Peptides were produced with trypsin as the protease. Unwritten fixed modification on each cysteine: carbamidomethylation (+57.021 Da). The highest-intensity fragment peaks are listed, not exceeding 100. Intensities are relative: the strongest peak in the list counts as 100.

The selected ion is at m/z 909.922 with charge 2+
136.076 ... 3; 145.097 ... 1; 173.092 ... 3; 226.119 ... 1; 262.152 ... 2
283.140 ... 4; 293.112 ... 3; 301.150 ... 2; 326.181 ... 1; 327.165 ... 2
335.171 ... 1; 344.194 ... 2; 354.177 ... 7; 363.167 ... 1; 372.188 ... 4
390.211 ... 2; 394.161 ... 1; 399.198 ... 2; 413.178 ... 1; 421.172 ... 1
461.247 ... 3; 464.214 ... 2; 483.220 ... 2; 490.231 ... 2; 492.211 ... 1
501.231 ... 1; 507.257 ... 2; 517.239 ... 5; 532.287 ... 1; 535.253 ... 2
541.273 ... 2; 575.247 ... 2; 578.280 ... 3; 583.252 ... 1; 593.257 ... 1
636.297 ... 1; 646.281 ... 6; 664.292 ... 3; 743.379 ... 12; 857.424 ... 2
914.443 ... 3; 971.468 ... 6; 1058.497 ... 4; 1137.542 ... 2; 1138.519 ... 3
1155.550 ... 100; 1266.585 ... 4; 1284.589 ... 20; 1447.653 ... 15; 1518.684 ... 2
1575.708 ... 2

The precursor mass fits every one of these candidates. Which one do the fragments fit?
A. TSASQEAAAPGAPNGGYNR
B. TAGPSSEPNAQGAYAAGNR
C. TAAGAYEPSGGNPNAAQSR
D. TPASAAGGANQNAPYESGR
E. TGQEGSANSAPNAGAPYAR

C

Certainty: 0.99
Interpreted peaks:
262.152 → y(2)
390.211 → y(3)
461.247 → y(4)
532.287 → y(5)
743.379 → y(7)
857.424 → y(8)
914.443 → y(9)
971.468 → y(10)
1058.497 → y(11)
1155.550 → y(12)
578.280 → y(12)++
1284.589 → y(13)
1447.653 → y(14)
1518.684 → y(15)
1575.708 → y(16)
173.092 → b(2)
301.150 → b(4)
372.188 → b(5)
535.253 → b(6)
664.292 → b(7)
1137.542 → y(12)-H2O
1138.519 → y(12)-NH3
1266.585 → y(13)-H2O
226.119 → b(3)-H2O
283.140 → b(4)-H2O
354.177 → b(5)-H2O
517.239 → b(6)-H2O
646.281 → b(7)-H2O
145.097 → a(2)
344.194 → a(5)
507.257 → a(6)
636.297 → a(7)
293.112 → int(YE)
363.167 → int(AGAY)
413.178 → int(PSGGN)
421.172 → int(GAYE)
136.076 → Y immonium